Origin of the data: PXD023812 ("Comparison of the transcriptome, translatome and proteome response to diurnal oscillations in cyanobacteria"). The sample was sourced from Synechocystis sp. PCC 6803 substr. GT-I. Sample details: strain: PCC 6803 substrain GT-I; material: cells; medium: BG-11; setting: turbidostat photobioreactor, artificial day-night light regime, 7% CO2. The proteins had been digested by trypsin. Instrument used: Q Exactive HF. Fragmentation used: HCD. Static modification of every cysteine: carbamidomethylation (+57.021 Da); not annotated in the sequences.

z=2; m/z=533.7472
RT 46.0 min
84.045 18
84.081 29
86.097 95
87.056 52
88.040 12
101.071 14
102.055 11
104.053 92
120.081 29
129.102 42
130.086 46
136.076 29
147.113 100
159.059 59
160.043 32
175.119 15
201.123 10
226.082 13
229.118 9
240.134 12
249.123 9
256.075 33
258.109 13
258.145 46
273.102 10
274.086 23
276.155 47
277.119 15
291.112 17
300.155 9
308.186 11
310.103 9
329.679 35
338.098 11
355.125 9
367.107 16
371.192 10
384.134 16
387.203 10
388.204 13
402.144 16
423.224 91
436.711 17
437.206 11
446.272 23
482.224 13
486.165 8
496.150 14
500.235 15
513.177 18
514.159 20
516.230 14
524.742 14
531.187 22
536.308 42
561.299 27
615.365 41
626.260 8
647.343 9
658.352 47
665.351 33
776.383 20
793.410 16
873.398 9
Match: [Formyl]-MNQEIFEK
Assignment confidence: 0.80
Close rivals: n/a
Precursor neutral mass: 1065.480 Da
Assigned peaks: y1 (147.113) | immonium L/I (86.097) | immonium M (104.053) | y3 (423.224) | immonium N (87.056) | y2 (276.155) | y2-H2O (258.145) | y1-NH3 (130.086) | y1-H2O (129.102) | y4 (536.308) | b2-H2O (256.075) | y5 (665.351) | b1 (160.043) | immonium K-NH3 (84.081) | immonium F (120.081) | b2 (274.086) | b4 (531.187) | b4-NH3 (514.159) | y6-NH3 (776.383) | immonium E-H2O (84.045) | b4-H2O (513.177) | y6 (793.410) | b3 (402.144) | b3-H2O (384.134) | internal FE (277.119) | precursor-H2O^2 (524.742) | immonium Q (101.071) | y6-H2O^2 (388.204) | internal QE (258.109) | immonium E (102.055) | internal QEI (371.192) | y5-H2O (647.343) | internal FE-CO (249.123) | b5-H2O (626.260)